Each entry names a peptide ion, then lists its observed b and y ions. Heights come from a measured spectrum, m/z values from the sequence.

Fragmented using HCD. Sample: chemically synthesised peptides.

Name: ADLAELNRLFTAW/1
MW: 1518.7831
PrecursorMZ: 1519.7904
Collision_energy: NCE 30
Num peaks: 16
300.155 2 b3
371.193 3 b4
500.235 7 b5
613.319 4 b6
727.362 2 b7
793.436 5 y6
883.463 11 b8
907.478 3 y7
996.547 3 b9
1020.562 13 y8
1143.616 3 b10
1149.605 2 y9
1220.642 1 y10
1244.663 2 b11
1315.700 9 b12
1333.726 100 y11

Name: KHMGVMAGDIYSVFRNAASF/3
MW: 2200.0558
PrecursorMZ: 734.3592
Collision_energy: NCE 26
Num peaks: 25
166.086 58 y1
253.118 70 y2
266.161 3 b2
324.155 4 y3
397.202 4 b3
456.240 4 y8^2
464.212 28 b9^2
520.754 28 b10^2
553.292 5 b5
602.286 30 b11^2
645.802 21 b12^2
665.337 10 y6
695.344 14 y12^2
812.405 35 y7
846.921 5 b15^2
903.943 9 b16^2
911.473 17 y8
927.418 22 b9
939.461 41 b17^2
974.980 100 b18^2
998.505 32 y9
1018.496 38 b19^2
1040.502 19 b10
1161.569 11 y10
1203.565 5 b11

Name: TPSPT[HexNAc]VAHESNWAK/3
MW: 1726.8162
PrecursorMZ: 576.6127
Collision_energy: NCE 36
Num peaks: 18
147.113 38 y1
199.108 100 b2
218.150 32 y2
286.140 37 b3
383.193 5 b4
404.229 13 y3
436.206 21 y7^2
471.725 13 y8^2
497.746 8 b8^2
518.272 7 y4
521.259 22 y9^2
605.304 35 y5
721.849 5 y11^2
734.347 36 y6
871.406 71 y7
942.443 72 y8
994.484 3 b8
1041.511 28 y9